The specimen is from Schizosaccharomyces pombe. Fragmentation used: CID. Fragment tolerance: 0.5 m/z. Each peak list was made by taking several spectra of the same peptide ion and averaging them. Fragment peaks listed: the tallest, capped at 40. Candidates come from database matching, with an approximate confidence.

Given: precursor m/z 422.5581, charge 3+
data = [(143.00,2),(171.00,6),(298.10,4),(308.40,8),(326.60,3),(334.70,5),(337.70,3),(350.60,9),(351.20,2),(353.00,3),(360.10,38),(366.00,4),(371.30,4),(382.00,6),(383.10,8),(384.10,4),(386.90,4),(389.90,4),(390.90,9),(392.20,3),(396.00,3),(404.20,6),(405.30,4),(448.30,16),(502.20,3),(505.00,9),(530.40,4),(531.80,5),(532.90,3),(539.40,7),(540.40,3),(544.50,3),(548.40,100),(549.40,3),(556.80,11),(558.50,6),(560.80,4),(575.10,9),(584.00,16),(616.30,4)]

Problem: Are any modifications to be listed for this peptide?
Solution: None.

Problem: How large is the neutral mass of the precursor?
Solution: By the relation M = (m/z − 1.00728) × 3, M is 1264.652 Da.

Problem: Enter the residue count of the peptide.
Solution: 12 amino acid residues.

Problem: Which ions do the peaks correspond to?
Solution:
mz,ion
390.90,y7^2
505.00,y9^2
548.40,y10^2
584.00,y11^2
171.00,b2
360.10,y10-H2O^3
448.30,y8^2 or b9^2
575.10,y11-H2O^2 or y11-NH3^2

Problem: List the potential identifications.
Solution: VASLDQGSHPVR (0.99)